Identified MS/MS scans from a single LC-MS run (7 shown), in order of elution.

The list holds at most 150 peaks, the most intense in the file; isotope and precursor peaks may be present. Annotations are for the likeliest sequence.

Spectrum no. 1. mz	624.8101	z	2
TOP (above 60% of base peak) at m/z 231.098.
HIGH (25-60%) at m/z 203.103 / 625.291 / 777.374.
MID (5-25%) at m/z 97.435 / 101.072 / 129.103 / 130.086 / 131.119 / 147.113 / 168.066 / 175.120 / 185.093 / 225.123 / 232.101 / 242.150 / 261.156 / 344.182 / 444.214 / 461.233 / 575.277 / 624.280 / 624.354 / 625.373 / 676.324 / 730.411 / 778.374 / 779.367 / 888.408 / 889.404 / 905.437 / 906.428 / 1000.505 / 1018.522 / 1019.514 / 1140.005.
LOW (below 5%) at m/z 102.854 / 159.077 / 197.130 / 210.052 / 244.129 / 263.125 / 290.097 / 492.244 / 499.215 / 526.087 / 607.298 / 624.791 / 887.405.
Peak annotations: 101.072 immonium Q, 129.103 y1-H2O, 130.086 y1-NH3, 147.113 y1, 203.103 a2, 231.098 b2, 232.101 b2 iso1, 242.150 int(LQ), 244.129 y2-NH3, 261.156 y2, 344.182 b3, 444.214 y4-NH3, 461.233 y4, 575.277 y5, 676.324 y6, 777.374 y7, 778.374 y7 iso1, 888.408 y8-NH3, 889.404 y8-NH3 iso1, 905.437 y8, 1000.505 y9-H2O, 1018.522 y9
Possible identities: {"TELQTTNAENK": "99%"}

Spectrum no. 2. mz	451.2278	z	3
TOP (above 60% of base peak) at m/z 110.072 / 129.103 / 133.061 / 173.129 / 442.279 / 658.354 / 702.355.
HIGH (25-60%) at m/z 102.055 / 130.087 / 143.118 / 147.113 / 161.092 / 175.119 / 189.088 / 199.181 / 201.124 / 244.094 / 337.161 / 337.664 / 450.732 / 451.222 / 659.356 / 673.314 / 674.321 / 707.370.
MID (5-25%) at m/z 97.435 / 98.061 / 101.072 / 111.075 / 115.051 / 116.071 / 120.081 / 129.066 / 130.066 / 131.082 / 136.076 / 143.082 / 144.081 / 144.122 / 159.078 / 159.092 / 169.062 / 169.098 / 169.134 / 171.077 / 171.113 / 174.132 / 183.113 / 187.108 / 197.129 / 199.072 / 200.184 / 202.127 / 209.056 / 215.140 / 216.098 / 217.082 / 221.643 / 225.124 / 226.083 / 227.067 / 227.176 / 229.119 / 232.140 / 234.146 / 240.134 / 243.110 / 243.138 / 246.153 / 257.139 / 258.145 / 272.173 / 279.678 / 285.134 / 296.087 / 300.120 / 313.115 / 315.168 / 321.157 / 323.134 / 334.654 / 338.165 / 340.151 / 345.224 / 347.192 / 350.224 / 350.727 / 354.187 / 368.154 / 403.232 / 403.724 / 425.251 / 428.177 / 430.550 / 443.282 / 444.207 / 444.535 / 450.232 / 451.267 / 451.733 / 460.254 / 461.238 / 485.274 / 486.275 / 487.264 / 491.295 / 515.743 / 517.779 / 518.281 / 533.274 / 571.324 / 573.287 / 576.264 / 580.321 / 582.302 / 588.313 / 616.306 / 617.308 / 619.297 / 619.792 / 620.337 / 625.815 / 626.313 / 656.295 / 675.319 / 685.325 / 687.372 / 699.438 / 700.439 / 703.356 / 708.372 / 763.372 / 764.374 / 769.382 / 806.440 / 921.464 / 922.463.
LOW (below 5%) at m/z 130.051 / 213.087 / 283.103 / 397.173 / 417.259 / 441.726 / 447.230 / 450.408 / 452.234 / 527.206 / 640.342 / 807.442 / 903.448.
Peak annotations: 102.055 immonium E, 161.092 a2, 171.077 b2-H2O, 175.119 y1, 189.088 b2, 246.153 y4++, 300.120 b3-H2O, 354.187 y6++, 403.724 y7++, 461.238 y8++, 491.295 y4, 517.779 y9++, 518.281 y9++ iso1, 582.302 y10++, 620.337 y5, 625.815 y11++, 626.313 y11++ iso1, 707.370 y6, 708.372 y6 iso1, 806.440 y7, 807.442 y7 iso1, 903.448 y8-H2O, 921.464 y8, 922.463 y8 iso1
Possible identities: {"TSELDVSESKTR": "90%"}

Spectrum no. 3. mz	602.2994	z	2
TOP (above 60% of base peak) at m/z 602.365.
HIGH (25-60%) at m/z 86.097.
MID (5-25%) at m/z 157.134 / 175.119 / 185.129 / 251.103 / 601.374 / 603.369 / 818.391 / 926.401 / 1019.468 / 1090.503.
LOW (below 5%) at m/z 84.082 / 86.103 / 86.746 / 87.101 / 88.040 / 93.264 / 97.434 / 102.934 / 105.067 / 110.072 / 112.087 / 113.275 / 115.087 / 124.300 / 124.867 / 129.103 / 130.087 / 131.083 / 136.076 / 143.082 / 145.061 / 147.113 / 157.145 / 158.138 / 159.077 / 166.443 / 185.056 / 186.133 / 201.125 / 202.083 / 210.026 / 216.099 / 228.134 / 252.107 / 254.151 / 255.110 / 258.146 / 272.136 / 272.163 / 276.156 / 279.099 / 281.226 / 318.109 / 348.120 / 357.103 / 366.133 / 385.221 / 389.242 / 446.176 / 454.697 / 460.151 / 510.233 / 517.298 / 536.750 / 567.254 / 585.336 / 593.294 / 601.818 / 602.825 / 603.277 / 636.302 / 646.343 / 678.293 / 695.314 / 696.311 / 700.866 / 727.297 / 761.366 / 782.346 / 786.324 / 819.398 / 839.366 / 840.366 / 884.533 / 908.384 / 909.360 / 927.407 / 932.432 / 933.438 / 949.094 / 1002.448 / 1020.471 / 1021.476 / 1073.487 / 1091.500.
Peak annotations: 84.082 immonium K-NH3, 86.097 immonium L/I, 87.101 immonium L/I iso1, 88.040 immonium D, 129.103 y1-H2O, 130.087 y1-NH3, 131.083 int(AS-CO), 147.113 y1, 157.134 a2, 158.138 a2 iso1, 159.077 int(AS), 185.129 b2, 186.133 b2 iso1, 202.083 int(SN), 254.151 b3-H2O, 258.146 y2-H2O, 272.163 b3, 276.156 y2, 389.242 y3, 510.233 y9++, 517.298 y4, 536.750 y10-H2O++, 593.294 prec-H2O++, 646.343 y5, 761.366 y6, 818.391 y7, 819.398 y7 iso1, 932.432 y8, 933.438 y8 iso1, 1002.448 y9-NH3, 1019.468 y9, 1020.471 y9 iso1, 1021.476 y9 iso2, 1073.487 y10-NH3, 1090.503 y10, 1091.500 y10 iso1
Possible identities: {"IASNGDEQLEK": "99%"}
Likely co-fragmented peptide: DYSGSQGGYDR, charge 2, m/z 602.75; its peaks: 175.119 y1, 279.099 b2, 366.133 b3, 567.254 y5, 695.314 y6, 782.346 y7, 839.366 y8, 926.401 y9

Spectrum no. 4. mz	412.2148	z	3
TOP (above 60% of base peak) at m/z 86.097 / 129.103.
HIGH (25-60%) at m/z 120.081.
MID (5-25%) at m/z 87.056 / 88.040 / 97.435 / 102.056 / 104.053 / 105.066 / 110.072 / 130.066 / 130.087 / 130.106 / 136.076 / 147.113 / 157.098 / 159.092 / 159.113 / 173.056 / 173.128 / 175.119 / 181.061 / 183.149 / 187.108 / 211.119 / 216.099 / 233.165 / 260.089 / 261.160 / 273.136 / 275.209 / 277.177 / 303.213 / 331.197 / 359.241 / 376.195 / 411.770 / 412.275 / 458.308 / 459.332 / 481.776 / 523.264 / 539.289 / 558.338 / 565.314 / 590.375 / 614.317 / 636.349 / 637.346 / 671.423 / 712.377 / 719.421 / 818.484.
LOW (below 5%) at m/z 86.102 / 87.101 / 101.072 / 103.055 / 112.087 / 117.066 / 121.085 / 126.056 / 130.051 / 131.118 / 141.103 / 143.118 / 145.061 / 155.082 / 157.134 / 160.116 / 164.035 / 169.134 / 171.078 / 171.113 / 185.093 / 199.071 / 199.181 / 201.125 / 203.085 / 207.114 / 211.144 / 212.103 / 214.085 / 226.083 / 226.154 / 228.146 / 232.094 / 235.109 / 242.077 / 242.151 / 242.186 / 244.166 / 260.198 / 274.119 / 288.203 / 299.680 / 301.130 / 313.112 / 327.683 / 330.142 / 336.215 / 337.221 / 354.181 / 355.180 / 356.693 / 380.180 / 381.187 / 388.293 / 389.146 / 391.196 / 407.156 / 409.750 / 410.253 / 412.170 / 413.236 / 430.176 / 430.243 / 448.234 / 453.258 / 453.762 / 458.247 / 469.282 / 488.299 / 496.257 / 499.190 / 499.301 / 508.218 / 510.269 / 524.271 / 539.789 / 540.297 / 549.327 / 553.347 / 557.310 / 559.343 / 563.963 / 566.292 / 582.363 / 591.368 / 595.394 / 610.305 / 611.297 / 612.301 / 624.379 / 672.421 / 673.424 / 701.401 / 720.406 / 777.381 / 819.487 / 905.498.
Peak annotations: 86.097 immonium L/I, 87.056 immonium N, 87.101 immonium L/I iso1, 101.072 immonium Q, 102.056 immonium E, 104.053 immonium M, 129.103 y1-H2O, 130.087 y1-NH3, 147.113 y1, 159.092 immonium W, 199.071 b2-NH3, 216.099 b2, 275.209 y2, 313.112 b3-NH3, 330.142 b3, 388.293 y3, 430.176 int(NWE), 453.258 y7++, 453.762 y7++ iso1, 459.332 y4, 499.190 b4-NH3, 510.269 y8++, 590.375 y5, 701.401 y6-H2O, 719.421 y6, 905.498 y7
Possible identities: {"SQNWEMAIKK": "99%"}

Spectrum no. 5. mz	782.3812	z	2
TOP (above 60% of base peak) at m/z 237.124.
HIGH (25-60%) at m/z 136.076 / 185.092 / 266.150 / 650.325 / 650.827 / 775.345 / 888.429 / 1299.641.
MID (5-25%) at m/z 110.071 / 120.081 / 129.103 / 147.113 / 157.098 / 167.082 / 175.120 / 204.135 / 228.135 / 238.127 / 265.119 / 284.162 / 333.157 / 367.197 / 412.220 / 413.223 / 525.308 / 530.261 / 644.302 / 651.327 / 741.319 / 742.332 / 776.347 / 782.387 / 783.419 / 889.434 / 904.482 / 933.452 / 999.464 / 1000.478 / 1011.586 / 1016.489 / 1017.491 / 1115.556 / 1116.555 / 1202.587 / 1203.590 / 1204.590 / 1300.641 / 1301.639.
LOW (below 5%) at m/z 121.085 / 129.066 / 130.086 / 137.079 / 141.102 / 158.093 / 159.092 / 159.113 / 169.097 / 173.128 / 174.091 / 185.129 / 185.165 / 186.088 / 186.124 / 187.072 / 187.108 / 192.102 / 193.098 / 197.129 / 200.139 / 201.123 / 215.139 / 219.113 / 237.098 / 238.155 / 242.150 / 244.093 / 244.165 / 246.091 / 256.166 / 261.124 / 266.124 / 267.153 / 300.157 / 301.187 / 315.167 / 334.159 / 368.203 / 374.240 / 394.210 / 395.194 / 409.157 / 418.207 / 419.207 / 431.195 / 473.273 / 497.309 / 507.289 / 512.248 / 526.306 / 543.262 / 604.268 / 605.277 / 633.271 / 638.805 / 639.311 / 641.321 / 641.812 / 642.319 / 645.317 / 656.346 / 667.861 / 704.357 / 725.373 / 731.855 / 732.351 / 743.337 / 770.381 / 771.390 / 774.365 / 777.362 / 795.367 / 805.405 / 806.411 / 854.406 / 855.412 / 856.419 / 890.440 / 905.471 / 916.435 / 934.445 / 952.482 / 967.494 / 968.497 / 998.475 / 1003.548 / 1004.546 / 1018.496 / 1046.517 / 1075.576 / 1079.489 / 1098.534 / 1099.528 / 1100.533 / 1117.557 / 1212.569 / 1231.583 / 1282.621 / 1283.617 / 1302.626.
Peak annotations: 129.103 y1-H2O, 130.086 y1-NH3, 136.076 immonium Y, 137.079 immonium Y iso1, 147.113 y1, 157.098 int(PS-CO), 167.082 int(PS-H2O), 185.092 int(PS), 186.124 y2-H2O, 187.108 y2-NH3, 200.139 int(VQ-CO), 204.135 y2, 228.135 int(VQ), 237.124 a2, 238.127 a2 iso1, 242.150 int(QI), 246.091 int(MN), 261.124 int(YP), 265.119 b2, 266.124 b2 iso1, 266.150 int(PSV-H2O), 267.153 int(PSV-H2O) iso1, 284.162 int(PSV), 315.167 int(SVQ), 367.197 y3, 368.203 y3 iso1, 409.157 int(MNY), 412.220 int(PSVQ), 413.223 int(PSVQ) iso1, 431.195 b4-H2O, 512.248 y4-H2O, 530.261 y4, 641.321 y11-H2O++, 641.812 y11-NH3++, 642.319 y11-NH3++ iso1, 644.302 y5, 650.325 y11++, 650.827 y11++ iso1, 651.327 y11++ iso2, 656.346 int(PSVQIM), 731.855 y12++, 732.351 y12++ iso1, 775.345 y6, 776.347 y6 iso1, 888.429 y7, 889.434 y7 iso1, 890.440 y7 iso2, 999.464 y8-NH3, 1016.489 y8, 1017.491 y8 iso1, 1018.496 y8 iso2, 1098.534 y9-NH3, 1115.556 y9, 1116.555 y9 iso1, 1117.557 y9 iso2, 1202.587 y10, 1203.590 y10 iso1, 1204.590 y10 iso2, 1282.621 y11-NH3, 1283.617 y11-NH3 iso1, 1299.641 y11, 1300.641 y11 iso1, 1301.639 y11 iso2
Possible identities: {"TYPSVQIMNYYGK": "99%"}

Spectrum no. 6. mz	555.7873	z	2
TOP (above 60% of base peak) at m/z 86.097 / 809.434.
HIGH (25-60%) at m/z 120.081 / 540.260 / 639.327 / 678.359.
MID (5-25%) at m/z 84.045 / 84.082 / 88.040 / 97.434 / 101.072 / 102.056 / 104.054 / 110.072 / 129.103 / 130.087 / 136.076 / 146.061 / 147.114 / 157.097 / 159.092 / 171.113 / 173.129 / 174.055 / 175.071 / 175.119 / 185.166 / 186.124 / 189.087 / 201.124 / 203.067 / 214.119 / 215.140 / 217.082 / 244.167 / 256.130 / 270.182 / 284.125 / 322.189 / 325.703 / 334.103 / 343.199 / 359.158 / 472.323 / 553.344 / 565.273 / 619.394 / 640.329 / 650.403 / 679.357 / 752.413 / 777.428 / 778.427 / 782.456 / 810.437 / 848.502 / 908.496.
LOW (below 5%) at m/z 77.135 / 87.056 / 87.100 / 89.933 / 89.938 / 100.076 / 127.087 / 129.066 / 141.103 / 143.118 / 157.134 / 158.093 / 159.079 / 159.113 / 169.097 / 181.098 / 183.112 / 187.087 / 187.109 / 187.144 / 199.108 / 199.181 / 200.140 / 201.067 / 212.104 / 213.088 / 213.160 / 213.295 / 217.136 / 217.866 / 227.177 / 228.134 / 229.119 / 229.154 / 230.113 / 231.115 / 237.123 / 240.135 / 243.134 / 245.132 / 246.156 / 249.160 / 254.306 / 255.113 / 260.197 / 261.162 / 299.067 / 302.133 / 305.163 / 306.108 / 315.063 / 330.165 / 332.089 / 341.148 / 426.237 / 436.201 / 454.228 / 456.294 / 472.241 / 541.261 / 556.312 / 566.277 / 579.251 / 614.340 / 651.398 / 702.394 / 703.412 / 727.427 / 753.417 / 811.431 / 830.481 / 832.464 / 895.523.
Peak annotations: 86.097 immonium L/I, 87.100 immonium L/I iso1, 88.040 a1, 104.054 immonium M, 120.081 immonium F, 129.103 int(VG-CO), 143.118 int(GL-CO), 157.097 int(VG), 158.093 y1-NH3, 159.113 int(SV-CO), 169.097 int(SV-H2O), 171.113 int(GL), 175.071 a2, 175.119 y1, 185.166 int(LV-CO), 187.109 int(SV), 203.067 b2, 213.160 int(LV), 270.182 int(VGL), 284.125 b3-H2O, 302.133 b3, 305.163 y2-NH3, 322.189 y2, 341.148 b4-H2O, 359.158 b4, 436.201 y3-NH3, 454.228 b5-H2O, 472.241 b5, 540.260 y4, 541.261 y4 iso1, 639.327 y5, 640.329 y5 iso1, 752.413 y6, 753.417 y6 iso1, 809.434 y7, 810.437 y7 iso1, 908.496 y8
Possible identities: {"DSVGLVSMFR": "99%"}

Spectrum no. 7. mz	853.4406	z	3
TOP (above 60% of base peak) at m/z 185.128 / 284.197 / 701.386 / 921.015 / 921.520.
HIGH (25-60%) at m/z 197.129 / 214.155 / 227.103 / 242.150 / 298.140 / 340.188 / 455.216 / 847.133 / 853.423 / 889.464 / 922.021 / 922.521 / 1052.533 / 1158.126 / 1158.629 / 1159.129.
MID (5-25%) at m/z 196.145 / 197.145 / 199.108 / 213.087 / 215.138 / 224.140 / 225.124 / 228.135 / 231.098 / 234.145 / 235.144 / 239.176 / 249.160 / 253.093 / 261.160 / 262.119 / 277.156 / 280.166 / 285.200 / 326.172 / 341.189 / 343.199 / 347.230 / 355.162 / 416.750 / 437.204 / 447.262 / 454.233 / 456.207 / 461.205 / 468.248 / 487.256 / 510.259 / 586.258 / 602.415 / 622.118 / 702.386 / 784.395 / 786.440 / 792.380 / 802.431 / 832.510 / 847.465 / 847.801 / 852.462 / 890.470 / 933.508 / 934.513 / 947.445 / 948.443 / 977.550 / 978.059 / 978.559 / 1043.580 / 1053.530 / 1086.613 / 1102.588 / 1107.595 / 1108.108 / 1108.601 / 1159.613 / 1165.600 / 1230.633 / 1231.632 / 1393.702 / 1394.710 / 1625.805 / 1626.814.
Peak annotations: 185.128 b2, 234.145 y2, 284.197 b3, 285.200 b3 iso1, 298.140 int(PAE), 340.188 int(PEI), 341.189 int(PEI) iso1, 347.230 y3, 355.162 int(PEQ), 447.262 b4, 456.207 int(TPEQ), 461.205 int(PAEY), 468.248 int(PEQL), 487.256 int(PEIF), 701.386 y6, 702.386 y6 iso1, 786.440 b7, 802.431 y7, 889.464 y8, 890.470 y8 iso1, 933.508 b8, 934.513 b8 iso1, 1052.533 y9, 1053.530 y9 iso1, 1165.600 y10, 1230.633 b11, 1231.632 b11 iso1, 1393.702 b12, 1394.710 b12 iso1, 1625.805 y14, 1626.814 y14 iso1
Possible identities: {"ALVYPEIFPAEYLYSTPEQLSK": "99%"}

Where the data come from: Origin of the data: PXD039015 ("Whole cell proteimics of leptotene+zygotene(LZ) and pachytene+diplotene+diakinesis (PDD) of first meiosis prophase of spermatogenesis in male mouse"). The sample under study is from Mus musculus. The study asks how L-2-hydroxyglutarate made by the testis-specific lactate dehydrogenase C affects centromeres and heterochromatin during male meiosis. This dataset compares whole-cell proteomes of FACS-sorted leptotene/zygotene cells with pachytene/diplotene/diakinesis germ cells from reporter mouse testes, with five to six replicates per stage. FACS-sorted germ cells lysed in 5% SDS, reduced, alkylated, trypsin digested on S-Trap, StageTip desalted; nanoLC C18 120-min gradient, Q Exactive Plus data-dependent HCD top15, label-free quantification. The proteins were cleaved with trypsin. Instrument = Q Exactive Plus; fragmentation = HCD.